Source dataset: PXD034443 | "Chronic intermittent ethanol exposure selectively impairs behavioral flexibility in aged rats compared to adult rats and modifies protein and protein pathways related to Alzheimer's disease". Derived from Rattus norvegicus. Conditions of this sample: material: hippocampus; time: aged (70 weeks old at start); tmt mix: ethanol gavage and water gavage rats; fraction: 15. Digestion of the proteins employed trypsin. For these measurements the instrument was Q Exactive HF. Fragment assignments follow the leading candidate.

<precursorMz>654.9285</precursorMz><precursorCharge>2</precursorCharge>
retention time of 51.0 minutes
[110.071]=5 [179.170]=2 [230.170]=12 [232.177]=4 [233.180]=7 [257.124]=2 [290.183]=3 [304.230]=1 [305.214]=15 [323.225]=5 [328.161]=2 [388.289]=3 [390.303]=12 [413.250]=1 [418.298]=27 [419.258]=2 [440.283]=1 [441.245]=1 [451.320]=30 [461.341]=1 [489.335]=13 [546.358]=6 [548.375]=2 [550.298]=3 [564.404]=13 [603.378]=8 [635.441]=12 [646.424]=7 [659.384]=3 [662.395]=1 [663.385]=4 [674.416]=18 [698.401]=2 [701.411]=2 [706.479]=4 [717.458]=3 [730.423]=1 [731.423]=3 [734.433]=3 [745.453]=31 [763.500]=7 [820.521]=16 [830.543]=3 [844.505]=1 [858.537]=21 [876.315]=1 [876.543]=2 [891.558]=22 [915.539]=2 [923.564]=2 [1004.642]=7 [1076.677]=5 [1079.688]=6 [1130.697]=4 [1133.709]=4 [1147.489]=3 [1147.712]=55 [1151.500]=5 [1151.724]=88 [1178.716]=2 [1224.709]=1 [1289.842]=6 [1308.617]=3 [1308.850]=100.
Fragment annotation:
m/z 451.32: y1 +K[TMTpro]
m/z 564.40: y2 +I
m/z 635.44: y3 +A
m/z 706.48: y4 +A
m/z 763.50: y5 +G
m/z 820.52: y6 +G
m/z 891.56: y7 +A
m/z 418.30: b1 +[TMTpro]-L
m/z 489.34: b2 +A
m/z 546.36: b3 +G
m/z 603.38: b4 +G
m/z 674.42: b5 +A
m/z 745.45: b6 +A
m/z 858.54: b7 +I
m/z 390.30: a1
m/z 461.34: a2
m/z 646.42: a5
m/z 717.46: a6
m/z 830.54: a7
m/z 1308.85: parent
m/z 257.12: int(AGGA)
m/z 305.21: intact tag
Peptide: [TMTpro]-LAGGAAIK[TMTpro], probability 99%
Mods: a TMTpro tag on the N-terminus and a TMTpro tag on K8 | Theoretical neutral mass: 1307.8422 Da | Mass error: +0.2 ppm | Explained intensity: 58% | Bonds covered: 7 of 7 | Precursor neutral mass: 1307.842 Da